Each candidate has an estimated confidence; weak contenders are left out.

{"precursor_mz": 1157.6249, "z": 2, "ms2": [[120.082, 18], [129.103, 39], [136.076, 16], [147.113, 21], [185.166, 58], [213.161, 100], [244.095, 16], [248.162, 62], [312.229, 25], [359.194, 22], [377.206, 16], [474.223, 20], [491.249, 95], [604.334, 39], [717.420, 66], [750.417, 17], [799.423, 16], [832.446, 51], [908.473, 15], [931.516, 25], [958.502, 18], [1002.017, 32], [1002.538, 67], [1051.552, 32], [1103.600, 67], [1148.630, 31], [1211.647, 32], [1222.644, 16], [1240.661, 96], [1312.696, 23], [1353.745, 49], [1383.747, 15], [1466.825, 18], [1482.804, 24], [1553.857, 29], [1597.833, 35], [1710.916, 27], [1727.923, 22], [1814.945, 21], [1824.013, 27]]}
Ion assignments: 213.161 [b2+] | 1240.661 [y11+] | 491.249 [y4+] | 1103.600 [y10+] | 717.420 [y6+] | 248.162 [y2+] | 185.166 [a2+] | 832.446 [y7+] | 1353.745 [y12+] | 129.103 [y1-H2O+] | 604.334 [y5+] | 1597.833 [b15+] | 1002.017 [y18++] | 1051.552 [y19++] | 1211.647 [b11+] | 1148.630 [prec-H2O++] | 1553.857 [y14+] | 1824.013 [b17+] | 1710.916 [b16+] | 931.516 [y8+] | 312.229 [b3+] | 1482.804 [b14+] | 1312.696 [b12+] | 359.194 [y3-H2O+] | 1727.923 [y15+] | 1814.945 [y16+] | 147.113 [y1+] | 474.223 [y4-NH3+] | 1466.825 [y13+] | 958.502 [y17++] | 244.095 [int NE] | 799.423 [b15++] | 377.206 [y3+] | 1222.644 [y11-H2O+] | 1383.747 [b13+]
Possible peptides: {"LVVSTSC(pam)SLLHTAVDLINETK": "90%"}
Mods: propionamide on C7
Elemental formula: C100H172N26O34S
Calculated mass: 2313.2250 Da
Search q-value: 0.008
Precursor neutral mass: 2313.235 Da
Order not fixed by the main ion series: L1-V2

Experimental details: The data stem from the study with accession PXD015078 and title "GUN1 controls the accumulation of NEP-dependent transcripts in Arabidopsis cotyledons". Species: Arabidopsis thaliana. Conditions of this sample: strain: Col-0; genotype: wild type; material: seedlings (cotyledons); treatment: none (no lincomycin); time: 6 days after sowing; extract: soluble protein fraction. For digestion, trypsin was used. The mass spectrometer was Q Exactive.